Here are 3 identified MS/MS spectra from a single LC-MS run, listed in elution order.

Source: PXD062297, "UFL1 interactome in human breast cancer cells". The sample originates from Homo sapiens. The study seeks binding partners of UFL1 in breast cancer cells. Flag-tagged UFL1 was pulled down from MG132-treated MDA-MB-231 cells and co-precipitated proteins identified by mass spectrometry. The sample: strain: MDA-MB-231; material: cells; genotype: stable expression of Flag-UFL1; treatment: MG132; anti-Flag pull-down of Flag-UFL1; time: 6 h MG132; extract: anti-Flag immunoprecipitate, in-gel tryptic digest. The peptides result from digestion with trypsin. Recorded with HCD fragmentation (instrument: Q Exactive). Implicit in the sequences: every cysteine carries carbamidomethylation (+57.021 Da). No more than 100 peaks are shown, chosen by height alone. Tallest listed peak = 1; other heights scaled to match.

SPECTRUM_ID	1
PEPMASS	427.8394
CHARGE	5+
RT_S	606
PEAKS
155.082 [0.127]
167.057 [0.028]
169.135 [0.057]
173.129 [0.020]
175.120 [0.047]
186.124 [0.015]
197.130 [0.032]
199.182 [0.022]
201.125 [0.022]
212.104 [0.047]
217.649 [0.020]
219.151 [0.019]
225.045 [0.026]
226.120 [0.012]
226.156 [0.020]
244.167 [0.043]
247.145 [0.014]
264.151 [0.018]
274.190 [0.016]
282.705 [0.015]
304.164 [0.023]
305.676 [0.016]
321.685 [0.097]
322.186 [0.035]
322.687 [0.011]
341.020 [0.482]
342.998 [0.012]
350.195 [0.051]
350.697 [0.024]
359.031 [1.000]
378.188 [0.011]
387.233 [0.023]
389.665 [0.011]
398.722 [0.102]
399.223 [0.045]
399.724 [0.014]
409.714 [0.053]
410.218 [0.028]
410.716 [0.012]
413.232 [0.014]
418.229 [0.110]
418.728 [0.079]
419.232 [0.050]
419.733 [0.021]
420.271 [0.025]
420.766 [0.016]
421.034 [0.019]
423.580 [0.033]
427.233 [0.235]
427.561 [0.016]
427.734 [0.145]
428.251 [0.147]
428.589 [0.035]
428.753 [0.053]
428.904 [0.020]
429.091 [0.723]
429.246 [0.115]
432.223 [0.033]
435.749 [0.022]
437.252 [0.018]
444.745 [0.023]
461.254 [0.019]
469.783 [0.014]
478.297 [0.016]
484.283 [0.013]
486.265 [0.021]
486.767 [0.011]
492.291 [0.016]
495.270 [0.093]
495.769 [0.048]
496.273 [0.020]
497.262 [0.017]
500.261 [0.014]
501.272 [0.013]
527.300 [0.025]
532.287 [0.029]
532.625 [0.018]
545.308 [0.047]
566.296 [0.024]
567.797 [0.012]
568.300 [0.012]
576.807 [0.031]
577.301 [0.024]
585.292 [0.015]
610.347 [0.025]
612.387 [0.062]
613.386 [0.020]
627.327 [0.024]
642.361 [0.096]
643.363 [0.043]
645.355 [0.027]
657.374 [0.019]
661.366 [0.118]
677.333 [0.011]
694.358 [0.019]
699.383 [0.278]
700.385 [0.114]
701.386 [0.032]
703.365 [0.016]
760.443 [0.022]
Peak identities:
226.16: y2-H2O
244.17: y2
387.23: y7²⁺
435.75: b8²⁺
444.75: y8²⁺
486.27: y9-H2O²⁺
486.77: y9-H2O²⁺ iso1
492.29: b9²⁺
495.27: y9²⁺
495.77: y9²⁺ iso1
496.27: y9²⁺ iso2
567.80: y10-H2O²⁺
568.30: y10-H2O²⁺ iso1
576.81: y10²⁺
645.36: y6
Rank 1: KTGKPMINLYTDKDTGKPK (probable, 90%)
Backbone bonds with an ion: 7 of 18 | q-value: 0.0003 | From protein: TATA-binding protein-associated factor 2N (TAF15, Q92804) | Residues whose order the peaks leave open: K1-N8, D14-K17, P18-K19

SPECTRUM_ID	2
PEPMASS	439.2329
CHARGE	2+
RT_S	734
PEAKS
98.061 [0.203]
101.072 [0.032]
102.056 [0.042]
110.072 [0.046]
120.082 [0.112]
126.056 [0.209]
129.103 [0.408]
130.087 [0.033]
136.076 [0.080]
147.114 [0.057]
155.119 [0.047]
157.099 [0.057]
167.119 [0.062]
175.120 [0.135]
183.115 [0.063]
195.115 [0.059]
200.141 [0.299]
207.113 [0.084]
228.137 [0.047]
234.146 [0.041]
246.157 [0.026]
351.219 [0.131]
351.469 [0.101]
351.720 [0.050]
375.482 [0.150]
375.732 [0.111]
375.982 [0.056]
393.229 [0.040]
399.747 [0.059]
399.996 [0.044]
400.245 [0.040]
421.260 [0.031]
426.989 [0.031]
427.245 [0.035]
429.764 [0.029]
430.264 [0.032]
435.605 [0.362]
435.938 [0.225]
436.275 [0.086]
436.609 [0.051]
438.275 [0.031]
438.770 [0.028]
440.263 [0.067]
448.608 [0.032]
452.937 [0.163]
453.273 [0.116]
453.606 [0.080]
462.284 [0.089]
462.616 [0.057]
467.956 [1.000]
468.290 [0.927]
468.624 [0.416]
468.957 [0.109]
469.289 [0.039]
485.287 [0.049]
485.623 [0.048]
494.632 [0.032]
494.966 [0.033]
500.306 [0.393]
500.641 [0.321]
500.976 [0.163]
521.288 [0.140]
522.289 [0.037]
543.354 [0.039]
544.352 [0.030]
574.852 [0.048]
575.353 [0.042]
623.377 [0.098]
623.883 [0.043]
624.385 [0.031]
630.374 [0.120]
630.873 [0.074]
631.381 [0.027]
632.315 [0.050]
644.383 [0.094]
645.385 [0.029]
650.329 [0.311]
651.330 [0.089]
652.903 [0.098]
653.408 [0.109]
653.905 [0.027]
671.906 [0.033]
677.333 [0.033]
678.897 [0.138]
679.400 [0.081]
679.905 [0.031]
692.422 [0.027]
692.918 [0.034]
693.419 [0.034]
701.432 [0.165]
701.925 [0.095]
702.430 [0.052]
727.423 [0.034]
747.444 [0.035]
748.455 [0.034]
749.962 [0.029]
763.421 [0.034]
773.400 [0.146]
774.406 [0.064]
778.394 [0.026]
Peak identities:
101.07: immonium Q
102.06: immonium E
120.08: immonium F
175.12: y1
200.14: a2
228.14: b2
246.16: y2
393.23: y3
521.29: y4
522.29: y4 iso1
632.32: b5
650.33: y5
651.33: y5 iso1
763.42: y6
Rank 1: NLEQFAR (probable, 90%)
Backbone bonds with an ion: 6 of 6 | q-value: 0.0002 | From protein: ATP-dependent RNA helicase DDX24 (DDX24, Q9GZR7) | Residues whose order the peaks leave open: none

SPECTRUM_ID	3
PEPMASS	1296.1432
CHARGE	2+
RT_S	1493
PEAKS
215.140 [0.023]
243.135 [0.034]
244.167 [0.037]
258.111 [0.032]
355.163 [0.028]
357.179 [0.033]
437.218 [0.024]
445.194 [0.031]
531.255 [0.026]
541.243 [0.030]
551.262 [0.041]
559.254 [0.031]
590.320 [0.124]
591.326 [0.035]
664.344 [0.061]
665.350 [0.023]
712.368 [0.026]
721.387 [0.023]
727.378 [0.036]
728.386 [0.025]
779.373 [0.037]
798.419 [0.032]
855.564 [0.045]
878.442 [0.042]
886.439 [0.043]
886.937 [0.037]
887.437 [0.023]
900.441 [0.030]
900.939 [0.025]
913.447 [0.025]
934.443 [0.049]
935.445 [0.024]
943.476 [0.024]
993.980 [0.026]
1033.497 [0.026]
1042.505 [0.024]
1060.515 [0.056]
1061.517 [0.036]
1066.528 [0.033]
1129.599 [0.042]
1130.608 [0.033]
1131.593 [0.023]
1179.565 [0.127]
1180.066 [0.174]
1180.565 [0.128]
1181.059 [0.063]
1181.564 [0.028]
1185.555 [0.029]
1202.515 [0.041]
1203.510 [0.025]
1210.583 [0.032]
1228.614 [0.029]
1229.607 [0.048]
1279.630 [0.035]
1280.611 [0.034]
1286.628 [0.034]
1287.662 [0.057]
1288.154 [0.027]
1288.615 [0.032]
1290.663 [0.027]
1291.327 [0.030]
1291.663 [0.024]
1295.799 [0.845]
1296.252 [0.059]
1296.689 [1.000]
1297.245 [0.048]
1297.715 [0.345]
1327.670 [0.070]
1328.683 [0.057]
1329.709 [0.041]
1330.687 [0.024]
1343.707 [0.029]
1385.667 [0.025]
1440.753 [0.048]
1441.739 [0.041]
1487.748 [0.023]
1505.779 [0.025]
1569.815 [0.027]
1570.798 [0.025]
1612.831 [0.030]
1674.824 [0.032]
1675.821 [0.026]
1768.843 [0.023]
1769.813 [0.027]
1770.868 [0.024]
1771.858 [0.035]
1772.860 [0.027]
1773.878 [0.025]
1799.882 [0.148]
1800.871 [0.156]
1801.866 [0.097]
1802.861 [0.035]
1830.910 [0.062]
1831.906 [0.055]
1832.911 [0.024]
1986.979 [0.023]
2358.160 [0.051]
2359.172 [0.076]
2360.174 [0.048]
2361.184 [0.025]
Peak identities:
258.11: b3
357.18: b4
878.44: y16-H2O²⁺
900.44: b9-NH3
934.44: y8
935.45: y8 iso1
1033.50: y9
1287.66: precursor-NH3²⁺
1288.15: precursor-NH3²⁺ iso1
1674.82: y15
1675.82: y15 iso1
1830.91: y17
1831.91: y17 iso1
1832.91: y17 iso2
Rank 1: GEAVYQIGVEDNGLLVGLAEEEMR (probable, 90%)
Backbone bonds with an ion: 6 of 23 | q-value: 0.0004 | From protein: GTP-binding protein 2 (GTPBP2, Q9BX10) | Residues whose order the peaks leave open: G1-A3, Y5-I7, G8-V9, E10-L15, G17-R24